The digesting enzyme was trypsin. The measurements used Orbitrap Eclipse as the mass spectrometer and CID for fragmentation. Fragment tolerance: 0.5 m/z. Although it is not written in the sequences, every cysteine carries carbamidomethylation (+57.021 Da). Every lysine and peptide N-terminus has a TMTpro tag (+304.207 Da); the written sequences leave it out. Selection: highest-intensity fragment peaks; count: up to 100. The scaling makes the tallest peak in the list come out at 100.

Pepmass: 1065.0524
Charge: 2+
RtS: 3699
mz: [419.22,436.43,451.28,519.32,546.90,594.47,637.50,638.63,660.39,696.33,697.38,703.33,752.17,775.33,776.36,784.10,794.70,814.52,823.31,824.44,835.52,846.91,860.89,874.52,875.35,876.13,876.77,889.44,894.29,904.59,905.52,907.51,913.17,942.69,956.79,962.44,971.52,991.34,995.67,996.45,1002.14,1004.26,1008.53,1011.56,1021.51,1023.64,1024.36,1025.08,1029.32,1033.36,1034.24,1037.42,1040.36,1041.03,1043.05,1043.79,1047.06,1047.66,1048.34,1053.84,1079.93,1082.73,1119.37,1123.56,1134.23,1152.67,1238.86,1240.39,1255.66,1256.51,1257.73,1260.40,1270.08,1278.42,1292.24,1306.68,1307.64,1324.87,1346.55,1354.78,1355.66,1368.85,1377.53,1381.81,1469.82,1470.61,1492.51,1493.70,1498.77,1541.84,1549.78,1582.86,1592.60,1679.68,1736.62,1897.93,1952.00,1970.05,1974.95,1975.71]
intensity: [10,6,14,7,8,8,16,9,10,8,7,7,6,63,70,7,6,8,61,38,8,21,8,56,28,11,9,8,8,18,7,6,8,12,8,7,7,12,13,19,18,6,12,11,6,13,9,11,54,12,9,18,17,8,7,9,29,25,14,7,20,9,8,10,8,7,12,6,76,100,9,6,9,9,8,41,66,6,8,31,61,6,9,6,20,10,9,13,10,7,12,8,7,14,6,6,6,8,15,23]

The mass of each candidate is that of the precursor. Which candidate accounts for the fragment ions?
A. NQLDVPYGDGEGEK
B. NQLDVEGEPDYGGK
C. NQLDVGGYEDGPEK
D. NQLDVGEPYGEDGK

Select A (NQLDVPYGDGEGEK). The b and y ion matches total 18 for A, 10 for B, 11 for C and 12 for D.

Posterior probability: 0.99
Peaks accounted for: y1+ = 451.28, y3+ = 637.50, y5+ = 823.31, y7+ = 995.67, y9+ = 1255.66, y10+ = 1354.78, y11+ = 1469.82, y12+ = 1582.86, b1+ = 419.22, b3+ = 660.39, b4+ = 775.33, b5+ = 874.52, b6+ = 971.52, b9+ = 1306.68, b11+ = 1492.51, b12+ = 1549.78, b10-NH3+ = 1346.55, a2+ = 519.32, y3+ isotope = 638.63, y5+ isotope = 824.44, b5+ isotope = 875.35